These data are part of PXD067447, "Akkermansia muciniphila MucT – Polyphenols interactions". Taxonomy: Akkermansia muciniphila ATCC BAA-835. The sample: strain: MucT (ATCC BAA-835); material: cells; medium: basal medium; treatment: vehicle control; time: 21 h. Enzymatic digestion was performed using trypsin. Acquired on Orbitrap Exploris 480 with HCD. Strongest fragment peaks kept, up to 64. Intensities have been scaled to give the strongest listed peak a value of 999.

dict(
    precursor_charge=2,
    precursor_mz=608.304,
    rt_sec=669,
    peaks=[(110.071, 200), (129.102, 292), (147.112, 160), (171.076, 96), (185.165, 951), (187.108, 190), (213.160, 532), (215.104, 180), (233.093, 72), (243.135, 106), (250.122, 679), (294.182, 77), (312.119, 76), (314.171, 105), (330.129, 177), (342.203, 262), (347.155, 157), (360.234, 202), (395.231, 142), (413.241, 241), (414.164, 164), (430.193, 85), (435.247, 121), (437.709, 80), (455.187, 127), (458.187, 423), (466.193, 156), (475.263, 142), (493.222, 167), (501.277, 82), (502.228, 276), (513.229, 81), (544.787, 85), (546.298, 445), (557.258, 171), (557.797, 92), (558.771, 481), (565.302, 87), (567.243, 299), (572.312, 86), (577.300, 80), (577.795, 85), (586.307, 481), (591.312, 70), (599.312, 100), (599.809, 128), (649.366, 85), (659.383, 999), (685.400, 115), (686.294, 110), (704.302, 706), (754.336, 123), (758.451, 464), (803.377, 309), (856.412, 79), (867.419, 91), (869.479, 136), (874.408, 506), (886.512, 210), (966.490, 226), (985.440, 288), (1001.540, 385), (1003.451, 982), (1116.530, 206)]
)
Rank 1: VLEAVHTTDCK (confident, 99%)
Elemental formula: C51H86N14O18S
Cleavages seen: 9 of 10
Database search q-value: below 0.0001
Source protein: NADH:flavin oxidoreductase/NADH oxidase (Amuc_1951, B2UNP8)
Protein's organism: Akkermansia muciniphila
Precursor neutral mass: 1214.593 Da
Peak labels: y1 at 147.112, y2 at 250.122, y4 at 466.193, y5 at 567.243, y6 at 704.302, y7 at 803.377, y8 at 874.408, y8(2+) at 437.709, y9 at 1003.451, y9(2+) at 502.228, y10 at 1116.530, y10(2+) at 558.771, b2 at 213.160, b3 at 342.203, b4 at 413.241, b6 at 649.366, b9 at 966.490, y1-18 at 129.102, y2-17 at 233.093, y6-18 at 686.294, y9-18 at 985.440, y9-18(2+) at 493.222, b4-18 at 395.231, a2 at 185.165, int(LE) at 243.135, int(LEA) at 314.171, int(HTTD) at 455.187, imm(H) at 110.071